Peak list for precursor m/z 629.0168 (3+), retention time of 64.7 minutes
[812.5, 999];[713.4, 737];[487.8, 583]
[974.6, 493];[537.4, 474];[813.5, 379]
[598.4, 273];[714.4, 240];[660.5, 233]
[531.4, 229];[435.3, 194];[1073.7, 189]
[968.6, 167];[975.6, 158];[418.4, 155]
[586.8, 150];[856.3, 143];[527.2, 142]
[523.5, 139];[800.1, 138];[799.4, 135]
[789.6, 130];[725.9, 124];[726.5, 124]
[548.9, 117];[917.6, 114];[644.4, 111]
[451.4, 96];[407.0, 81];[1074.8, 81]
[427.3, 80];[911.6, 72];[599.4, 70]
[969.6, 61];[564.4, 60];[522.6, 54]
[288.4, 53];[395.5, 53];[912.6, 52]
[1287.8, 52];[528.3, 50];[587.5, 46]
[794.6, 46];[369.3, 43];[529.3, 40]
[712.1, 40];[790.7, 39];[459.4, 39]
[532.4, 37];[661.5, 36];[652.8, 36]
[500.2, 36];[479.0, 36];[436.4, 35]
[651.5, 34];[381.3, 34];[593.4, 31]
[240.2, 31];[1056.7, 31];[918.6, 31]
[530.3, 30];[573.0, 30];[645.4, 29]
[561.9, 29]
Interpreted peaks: y2 +LR (288.4), y3 +F (435.3), y4 +Y (598.4), y5 +D (713.4), y6 +V (812.5), y6^2+ (407.0), y7 +V (911.6), y8 +G (968.6), y9^2+ +Q (548.9), b1 +(+304.21)-L (418.4), b2 +L (531.4), b3 +E (660.5), b4 +E (789.6), b5 +Q (917.6), b6 +G (974.6), b6^2+ (487.8), b7 +V (1073.7), b7^2+ (537.4), b8^2+ +V (586.8), b9 +D (1287.8), b9^2+ (644.4), b11^2+ +YF (799.4), b12^2+ +L (856.3), b6-18^2+ (479.0), y3 isotope (436.4), b2 isotope (532.4), y4 isotope (599.4), b3 isotope (661.5), y5 isotope (714.4), b4 isotope (790.7), y6 isotope (813.5), y7 isotope (912.6), b5 isotope (918.6), y8 isotope (969.6), b6 isotope (975.6), b7 isotope (1074.8)
Best match: (+304.21)-LLEEQGVVDYFLR
Certainty: confident
PTMs: an iTRAQ 8-plex tag on the N-terminus; Formula: C80[13C]7H137N20[15N]O25; Theoretical neutral mass: 1884.0300 Da; Precursor error: -0.7 ppm; Matched intensity: 81%; Backbone bonds with an ion: 12 of 12; Observed mass: 1884.029 Da; Peptide ends: one end was not made by the enzyme; Stretches of unproven order: none

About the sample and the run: The sample is from Rattus rattus. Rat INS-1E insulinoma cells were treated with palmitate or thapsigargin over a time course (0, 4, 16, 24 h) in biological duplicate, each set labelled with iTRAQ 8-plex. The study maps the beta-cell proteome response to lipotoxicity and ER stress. Peptides were produced with trypsin as the protease. For these measurements the instrument was LTQ Orbitrap Velos and fragmentation was done by CID. Fragments were measured at unit resolution, so match them within 0.5 m/z.